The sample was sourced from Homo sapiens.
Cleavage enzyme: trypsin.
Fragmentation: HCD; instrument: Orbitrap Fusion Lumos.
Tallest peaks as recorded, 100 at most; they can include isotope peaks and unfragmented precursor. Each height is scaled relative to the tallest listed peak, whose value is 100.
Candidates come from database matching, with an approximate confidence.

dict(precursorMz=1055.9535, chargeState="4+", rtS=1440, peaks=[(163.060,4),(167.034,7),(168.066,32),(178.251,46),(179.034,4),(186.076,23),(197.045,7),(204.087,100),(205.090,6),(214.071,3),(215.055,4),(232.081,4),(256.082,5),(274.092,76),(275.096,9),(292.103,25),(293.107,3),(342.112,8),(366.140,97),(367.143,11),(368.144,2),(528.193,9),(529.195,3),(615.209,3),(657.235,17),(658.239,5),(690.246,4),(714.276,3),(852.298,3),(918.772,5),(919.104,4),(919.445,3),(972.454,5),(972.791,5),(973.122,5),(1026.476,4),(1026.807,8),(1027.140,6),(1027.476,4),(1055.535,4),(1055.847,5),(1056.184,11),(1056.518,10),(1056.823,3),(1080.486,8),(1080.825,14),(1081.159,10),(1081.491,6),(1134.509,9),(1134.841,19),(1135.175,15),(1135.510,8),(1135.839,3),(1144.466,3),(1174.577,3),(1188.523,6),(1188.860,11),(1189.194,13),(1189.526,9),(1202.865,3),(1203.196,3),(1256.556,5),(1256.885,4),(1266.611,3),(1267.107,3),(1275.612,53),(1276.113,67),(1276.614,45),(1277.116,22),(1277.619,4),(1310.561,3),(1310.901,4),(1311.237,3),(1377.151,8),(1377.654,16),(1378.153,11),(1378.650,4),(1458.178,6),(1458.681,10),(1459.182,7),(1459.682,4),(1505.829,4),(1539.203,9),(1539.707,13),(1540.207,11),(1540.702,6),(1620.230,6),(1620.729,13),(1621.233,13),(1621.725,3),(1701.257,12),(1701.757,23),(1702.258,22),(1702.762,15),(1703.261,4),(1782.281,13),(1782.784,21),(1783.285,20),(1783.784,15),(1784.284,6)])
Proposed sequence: LAGKPTHVN(HexNAc3Hex6NeuAc1)VSVVMAEVDGTC(cam)Y picked at isotope +1
Match confidence: highly likely, 90%
Modifications: an N-glycan of composition HexNAc3Hex6NeuAc1 on N9 and carbamidomethylation on C21
Calculated mass: 4218.7853 Da
Order taken from the database: L1-V12, V13-E16, D18-T20, C21-Y22
Peak labels:
ox HexNAc-2H2O 168.066
ox HexNAc-H2O 186.076
ox HexNAc 204.087
ox HexNAc iso1 205.090
ox NeuAc-H2O 274.092
ox NeuAc-H2O iso1 275.096
ox NeuAc 292.103
ox NeuAc iso1 293.107
y2+ 342.112
ox HexHexNAc 366.140
ox HexHexNAc iso1 367.143
ox HexHexNAc iso2 368.144
ox Hex2HexNAc 528.193
ox Hex2HexNAc iso1 529.195
y5+ 615.209
ox HexHexNAcNeuAc 657.235
ox HexHexNAcNeuAc iso1 658.239
y6+ 714.276
Y3+++ 972.454
Y3+++ iso1 972.791
Y3+++ iso2 973.122
Y4+++ 1026.476
Y4+++ iso1 1026.807
Y4+++ iso2 1027.140
Y4+++ iso3 1027.476
Y5+++ 1080.486
Y5+++ iso1 1080.825
Y5+++ iso2 1081.159
Y5+++ iso3 1081.491
y10+ 1144.466
Y1++ 1275.612
Y1++ iso1 1276.113
Y1++ iso2 1276.614
Y1++ iso3 1277.116
Y2++ 1377.151
Y2++ iso1 1377.654
Y2++ iso2 1378.153
Y2++ iso3 1378.650
Y3++ 1458.178
Y3++ iso1 1458.681
Y3++ iso2 1459.182
Y3++ iso3 1459.682
Y4++ 1539.203
Y4++ iso1 1539.707
Y4++ iso2 1540.207
Y4++ iso3 1540.702
Y5++ 1620.230
Y5++ iso1 1620.729
Y5++ iso2 1621.233
Y5++ iso3 1621.725